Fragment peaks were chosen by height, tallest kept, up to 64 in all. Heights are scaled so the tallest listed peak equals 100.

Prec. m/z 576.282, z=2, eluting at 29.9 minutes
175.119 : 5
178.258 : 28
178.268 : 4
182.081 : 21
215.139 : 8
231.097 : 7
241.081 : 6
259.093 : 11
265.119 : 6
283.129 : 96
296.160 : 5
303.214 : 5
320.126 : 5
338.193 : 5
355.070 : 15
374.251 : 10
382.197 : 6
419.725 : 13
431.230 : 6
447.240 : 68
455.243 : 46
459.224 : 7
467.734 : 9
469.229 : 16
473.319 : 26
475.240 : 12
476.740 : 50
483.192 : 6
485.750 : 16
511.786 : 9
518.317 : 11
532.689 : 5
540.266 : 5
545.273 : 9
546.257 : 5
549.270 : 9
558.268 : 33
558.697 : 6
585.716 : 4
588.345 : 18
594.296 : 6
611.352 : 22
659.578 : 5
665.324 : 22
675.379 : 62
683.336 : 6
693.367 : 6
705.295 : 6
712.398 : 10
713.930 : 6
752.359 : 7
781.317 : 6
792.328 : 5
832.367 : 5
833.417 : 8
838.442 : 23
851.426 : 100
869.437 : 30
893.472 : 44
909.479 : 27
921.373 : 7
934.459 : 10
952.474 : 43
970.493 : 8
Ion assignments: y1 +Y at 182.081 | y2 +T at 283.129 | y3 +V at 382.197 | y4 +S at 469.229 | y5 +A at 540.266 | y8 +PKQ at 893.472 | y8++ at 447.240 | b2 +EE at 259.093 | b6 at 683.336 | b8 +SV at 869.437 | b9 +T at 970.493 | b9++ at 485.750 | y2-H2O at 265.119 | b2-H2O at 241.081 | b6-H2O at 665.324 | b7-H2O at 752.359 | b8-H2O at 851.426 | b9-H2O at 952.474 | b9-H2O++ at 476.740 | a2 at 231.097 | int PKQASV at 611.352
Leading candidate: EEPKQASVTY
Certainty: near certain
Could also be: -
Formula: C50H78N12O19
Monoisotopic mass: 1150.5506 Da
Cleavages seen: 6 of 9
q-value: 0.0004
Species: Homo sapiens
Neutral mass: 1150.549 Da
Likely co-fragmented peptide: EIAYSDVAKR, charge 2, m/z 576.31; its peaks: y1 at 175.119 | y2 at 303.214 | y3 at 374.251 | y4 at 473.319 | y5 at 588.345 | y6 at 675.379 | y7 at 838.442 | y8 at 909.479

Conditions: Species sampled: Homo sapiens. Conditions of this sample: material: brain tumor tissue; clinical group: medulloblastoma; extract: HLA class I immunoprecipitation (W6/32). The peptides under study were measured in the absence of a protease digestion step. Instrument = Orbitrap Fusion Lumos; fragmentation = CID.